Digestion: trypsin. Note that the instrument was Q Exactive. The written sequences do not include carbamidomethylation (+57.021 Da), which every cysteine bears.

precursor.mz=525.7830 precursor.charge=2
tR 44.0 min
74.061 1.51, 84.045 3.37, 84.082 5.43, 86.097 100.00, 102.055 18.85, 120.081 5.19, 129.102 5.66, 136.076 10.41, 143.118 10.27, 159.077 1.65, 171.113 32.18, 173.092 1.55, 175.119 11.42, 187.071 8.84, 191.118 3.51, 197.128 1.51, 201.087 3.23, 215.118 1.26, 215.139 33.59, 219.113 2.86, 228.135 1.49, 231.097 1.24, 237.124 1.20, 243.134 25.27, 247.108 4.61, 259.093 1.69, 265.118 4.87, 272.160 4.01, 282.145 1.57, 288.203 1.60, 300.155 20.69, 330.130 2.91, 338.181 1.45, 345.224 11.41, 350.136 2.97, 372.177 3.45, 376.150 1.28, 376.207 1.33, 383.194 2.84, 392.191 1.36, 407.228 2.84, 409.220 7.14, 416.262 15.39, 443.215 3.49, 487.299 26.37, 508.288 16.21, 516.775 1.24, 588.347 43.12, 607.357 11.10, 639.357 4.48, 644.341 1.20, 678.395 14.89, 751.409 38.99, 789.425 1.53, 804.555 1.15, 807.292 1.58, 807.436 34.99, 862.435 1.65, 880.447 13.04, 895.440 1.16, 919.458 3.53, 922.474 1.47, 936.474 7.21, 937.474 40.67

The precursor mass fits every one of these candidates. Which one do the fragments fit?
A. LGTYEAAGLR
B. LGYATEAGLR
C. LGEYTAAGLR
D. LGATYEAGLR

(C)
Matches (b and y ions) = 9 for A, 7 for B, 12 for C and 7 for D.

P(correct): 0.99
Fragment annotation: 74.061: immonium T; 84.045: immonium E-H2O; 86.097: immonium L/I; 102.055: immonium E; 136.076: immonium Y; 143.118: a2; 159.077: int. GE-CO; 171.113: b2; 173.092: int. TA; 175.119: y1; 187.071: int. GE; 237.124: int. YT-CO; 247.108: int. YT-H2O; 265.118: int. YT; 272.160: a3; 282.145: b3-H2O; 288.203: y2; 300.155: b3; 345.224: y3; 350.136: int. GEY; 376.207: y7^2; 416.262: y4; 487.299: y5; 516.775: precursor-H2O^2; 588.347: y6; 751.409: y7; 862.435: y8-H2O; 880.447: y8; 919.458: y9-H2O; 937.474: y9